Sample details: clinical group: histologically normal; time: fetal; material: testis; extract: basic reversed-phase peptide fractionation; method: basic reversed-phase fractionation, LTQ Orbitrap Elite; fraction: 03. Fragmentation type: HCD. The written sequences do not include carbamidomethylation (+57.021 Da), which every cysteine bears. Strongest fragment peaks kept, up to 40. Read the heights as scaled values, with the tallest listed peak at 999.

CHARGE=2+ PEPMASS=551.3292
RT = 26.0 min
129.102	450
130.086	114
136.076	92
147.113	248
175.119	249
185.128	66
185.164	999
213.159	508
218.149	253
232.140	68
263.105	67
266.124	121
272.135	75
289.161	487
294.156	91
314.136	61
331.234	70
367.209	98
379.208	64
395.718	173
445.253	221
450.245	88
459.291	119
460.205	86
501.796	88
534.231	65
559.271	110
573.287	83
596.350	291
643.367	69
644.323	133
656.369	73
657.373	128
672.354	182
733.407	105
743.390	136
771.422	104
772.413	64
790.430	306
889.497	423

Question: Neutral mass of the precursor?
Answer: M = (m/z − 1.00728) × 2 = 1100.644 Da.

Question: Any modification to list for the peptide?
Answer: No, nothing to report.

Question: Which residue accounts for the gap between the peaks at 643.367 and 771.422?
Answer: Gap 128.055: glutamine (Q), residue mass 128.059.

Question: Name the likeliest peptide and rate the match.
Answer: VIVGHHQLAK (prob. 0.99)

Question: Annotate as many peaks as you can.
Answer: 185.16 (a2); 213.16 (b2); 129.10 (y1-H2O); 889.50 (y8); 790.43 (y7); 596.35 (y5); 218.15 (y2); 147.11 (y1); 445.25 (y8++); 395.72 (y7++); 266.12 (HQ internal); 459.29 (y4); 130.09 (y1-NH3); 733.41 (y6); 771.42 (b7); 367.21 (y6++); 294.16 (VGH internal); 450.25 (HQLA internal); 501.80 (y9++); 460.21 (GHHQ internal); 331.23 (y3); 643.37 (b6); 185.13 (LA internal); 379.21 (HQL internal)

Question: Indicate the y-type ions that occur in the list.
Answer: y1, y2, y3, y4, y5, y6, y7, y8 and y9.

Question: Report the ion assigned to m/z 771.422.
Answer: The m/z 771.422 peak is b7, meaning the first 7 residues (VIVGHHQ), charge 1+.

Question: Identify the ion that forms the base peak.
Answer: m/z 185.164 is a2: the first 2 residues (VI), charge 1+, minus CO.